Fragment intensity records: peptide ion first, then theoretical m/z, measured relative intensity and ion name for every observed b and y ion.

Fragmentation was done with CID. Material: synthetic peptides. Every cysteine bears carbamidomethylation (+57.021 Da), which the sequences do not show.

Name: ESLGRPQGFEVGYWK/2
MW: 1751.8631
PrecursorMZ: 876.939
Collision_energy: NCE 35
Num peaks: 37
330.166 1 b3
333.192 31 y2
387.187 2 b4
413.214 1 b8++
486.749 1 b9++
496.255 9 y3
543.289 26 b5
551.270 4 b10++
553.277 43 y4
557.272 1 y9++
600.804 5 b11++
605.798 2 y10++
629.315 13 b12++
640.341 3 b6
652.345 51 y5
683.849 6 y11++
710.846 23 b13++
712.359 14 y12++
768.400 26 b7
768.902 26 y13++
781.388 23 y6
803.886 29 b14++
812.418 75 y14++
825.421 11 b8
928.456 6 y7
972.490 28 b9
985.478 19 y8
1101.532 74 b10
1113.536 2 y9
1200.601 50 b11
1210.589 51 y10
1257.622 31 b12
1366.690 1 y11
1420.686 100 b13
1423.712 5 y12
1606.765 31 b14
1623.828 2 y14

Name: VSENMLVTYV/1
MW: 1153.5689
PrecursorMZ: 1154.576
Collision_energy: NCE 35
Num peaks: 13
382.197 1 y3
430.193 1 b4
481.266 1 y4
561.234 3 b5
594.350 2 y5
674.318 27 b6
725.390 1 y6
773.386 39 b7
839.433 14 y7
874.434 13 b8
968.476 1 y8
1037.497 100 b9
1055.508 3 y9

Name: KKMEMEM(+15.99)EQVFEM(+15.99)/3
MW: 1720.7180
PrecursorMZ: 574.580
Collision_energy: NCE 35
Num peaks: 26
166.053 5 y1
257.197 1 b2
259.144 4 b4++
295.096 8 y2
388.238 1 b3
442.164 14 y3
462.703 5 b7++
517.280 4 b4
527.224 8 b8++
541.233 5 y4
591.254 6 b9++
640.788 54 b10++
648.321 2 b5
669.291 6 y5
714.322 90 b11++
777.363 11 b6
778.843 100 b12++
797.319 12 y12++
798.334 4 y6
924.399 1 b7
945.369 1 y7
1053.441 1 b8
1181.500 1 b9
1280.568 1 b10
1334.495 1 y10
1427.637 1 b11

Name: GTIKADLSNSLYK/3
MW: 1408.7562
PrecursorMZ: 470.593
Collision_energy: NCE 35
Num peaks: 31
147.113 3 y1
159.076 10 b2
212.134 1 y3++
255.650 1 y4++
272.160 1 b3
293.663 2 b6++
310.176 18 y2
312.671 17 y5++
350.205 23 b7++
356.187 29 y6++
393.721 55 b8++
400.255 4 b4
412.729 6 y7++
423.260 14 y3
450.743 10 b9++
494.259 18 b10++
505.761 1 y9++
510.292 28 y4
550.801 12 b11++
569.809 10 y10++
586.320 26 b6
624.335 56 y5
626.351 100 y11++
632.333 18 b12++
699.404 38 b7
711.367 38 y6
786.436 11 b8
824.451 1 y7
900.479 1 b9
987.511 1 b10
1100.595 1 b11

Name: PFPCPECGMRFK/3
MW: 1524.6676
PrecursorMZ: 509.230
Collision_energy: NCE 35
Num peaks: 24
147.113 1 y1
245.128 9 b2
291.165 1 y4++
294.181 1 y2
319.676 1 y5++
342.181 1 b3
399.691 2 y6++
450.282 1 y3
464.212 1 y7++
512.739 1 y8++
581.323 1 y4
592.754 1 y9++
599.265 1 b5
616.754 1 b10++
638.344 2 y5
641.280 100 y10++
690.288 2 b11++
714.815 4 y11++
728.307 1 b6
798.375 1 y6
888.338 1 b7
927.418 1 y7
945.359 1 b8
1024.470 1 y8

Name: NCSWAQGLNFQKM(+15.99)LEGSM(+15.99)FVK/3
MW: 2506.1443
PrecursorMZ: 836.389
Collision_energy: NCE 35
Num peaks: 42
246.181 1 y2
275.081 12 b2
314.162 2 y5++
362.113 5 b3
393.250 2 y3
407.194 1 y7++
537.254 2 y9++
540.285 3 y4
548.192 5 b4
601.301 9 y10++
619.229 6 b5
627.317 4 y5
665.331 6 y11++
684.339 22 y6
717.833 7 b12++
738.865 8 y12++
747.288 11 b6
795.886 21 y13++
804.309 16 b7
813.381 19 y7
847.893 2 b14++
852.428 6 y14++
880.939 46 y15++
912.414 13 b15++
917.393 8 b8
926.465 6 y8
940.925 1 b16++
944.968 36 y16++
980.487 61 y17++
984.441 5 b17++
1031.436 4 b9
1057.958 2 b18++
1073.527 56 y18++
1117.043 100 y19++
1131.492 5 b19++
1178.505 3 b10
1181.027 6 b20++
1197.058 2 y20++
1306.563 2 b11
1329.654 1 y11
1434.658 1 b12
1581.694 1 b13

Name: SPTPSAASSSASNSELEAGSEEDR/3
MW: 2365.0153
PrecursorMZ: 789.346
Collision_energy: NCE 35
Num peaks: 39
286.140 1 b3
290.146 3 y2
382.164 3 y7++
383.193 1 b4
419.188 11 y3
446.686 1 y8++
470.225 1 b5
503.228 4 y9++
541.262 1 b6
548.231 17 y4
567.749 1 y10++
611.265 2 y11++
612.299 3 b7
635.263 33 y5
668.287 1 y12++
692.285 100 y6
699.331 2 b8
747.321 2 y14++
763.322 55 y7
834.353 1 y16++
873.395 1 b10
877.869 2 y17++
892.364 41 y8
913.388 1 y18++
944.432 4 b11
992.422 1 y20++
1005.448 27 y9
1031.464 4 b12
1040.949 3 y21++
1091.473 1 y22++
1134.491 6 y10
1139.999 1 y23++
1145.507 3 b13
1221.523 3 y11
1232.539 1 b14
1335.566 1 y12
1361.582 3 b15
1422.598 1 y13
1474.666 1 b16

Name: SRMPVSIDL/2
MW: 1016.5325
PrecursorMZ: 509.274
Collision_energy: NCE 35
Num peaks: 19
236.620 1 b4++
244.140 3 b2
247.129 33 y2
286.155 1 b5++
329.671 1 b6++
360.213 5 y3
375.181 4 b3
386.213 9 b7++
443.726 100 b8++
447.245 12 y4
472.234 1 b4
546.313 1 y5
571.302 24 b5
643.366 6 y6
658.334 11 b6
771.418 61 b7
774.407 6 y7
886.445 19 b8
930.508 1 y8

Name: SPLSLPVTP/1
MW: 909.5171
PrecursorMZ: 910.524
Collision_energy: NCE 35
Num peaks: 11
298.176 11 b3
385.208 2 b4
413.239 55 y4
498.292 31 b5
526.324 6 y5
595.345 6 b6
613.356 1 y6
694.413 17 b7
726.440 1 y7
795.461 100 b8
823.492 1 y8

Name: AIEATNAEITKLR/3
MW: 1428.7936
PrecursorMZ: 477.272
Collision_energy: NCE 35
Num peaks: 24
175.119 1 y1
185.128 13 b2
259.176 1 y4++
288.203 1 y2
314.171 3 b3
315.719 1 y5++
380.240 1 y6++
385.208 2 b4
415.758 3 y7++
416.298 3 y3
472.780 1 y8++
486.256 1 b5
517.346 1 y4
523.304 6 y9++
558.822 26 y10++
571.806 1 b11++
600.299 1 b6
623.344 100 y11++
628.348 1 b12++
630.430 1 y5
671.336 1 b7
679.886 1 y12++
759.472 1 y6
800.378 1 b8

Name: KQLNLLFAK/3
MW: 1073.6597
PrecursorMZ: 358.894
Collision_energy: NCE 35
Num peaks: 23
129.084 8 b2++
147.113 7 y1
183.113 6 y3++
218.150 6 y2
239.655 12 y4++
242.648 5 b4++
257.161 1 b2
296.197 4 y5++
299.190 18 b5++
353.218 26 y6++
355.732 1 b6++
365.218 100 y3
370.245 2 b3
409.760 1 y7++
429.266 3 b7++
464.784 2 b8++
473.790 3 y8++
478.302 39 y4
484.288 19 b4
591.386 5 y5
597.372 55 b5
705.429 1 y6
710.456 2 b6

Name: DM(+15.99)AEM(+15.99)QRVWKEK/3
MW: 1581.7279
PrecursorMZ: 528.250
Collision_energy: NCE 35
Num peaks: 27
263.070 14 b2
276.155 1 y2
295.668 1 y4++
334.107 3 b3
345.203 1 y5++
404.250 1 y3
423.253 2 y6++
447.676 2 b7++
463.149 3 b4
497.210 2 b8++
560.800 7 y8++
590.250 3 b9++
590.330 3 y4
610.185 1 b5
625.322 22 y9++
654.297 1 b10++
660.840 100 y10++
689.398 1 y5
718.818 5 b11++
734.358 1 y11++
738.243 1 b6
845.499 1 y6
894.344 1 b7
973.558 1 y7
993.413 1 b8
1120.593 1 y8
1179.492 1 b9

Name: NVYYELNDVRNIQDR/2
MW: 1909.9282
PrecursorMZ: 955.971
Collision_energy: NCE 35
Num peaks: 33
290.146 2 y2
377.182 16 b3
418.204 5 y3
450.754 24 y7++
508.268 1 y8++
531.289 6 y4
540.245 8 b4
565.289 3 y9++
621.831 22 y10++
645.331 24 y5
669.288 12 b5
686.352 7 y11++
747.373 3 b12++
767.884 7 y12++
782.372 14 b6
801.433 2 y6
849.416 13 y13++
868.916 1 b14++
896.415 3 b7
898.950 8 y14++
900.501 68 y7
1011.442 21 b8
1015.528 4 y8
1110.510 3 b9
1129.571 2 y9
1242.655 5 y10
1266.611 16 b10
1371.698 1 y11
1380.654 6 b11
1493.738 11 b12
1534.761 3 y12
1621.797 9 b13
1736.824 100 b14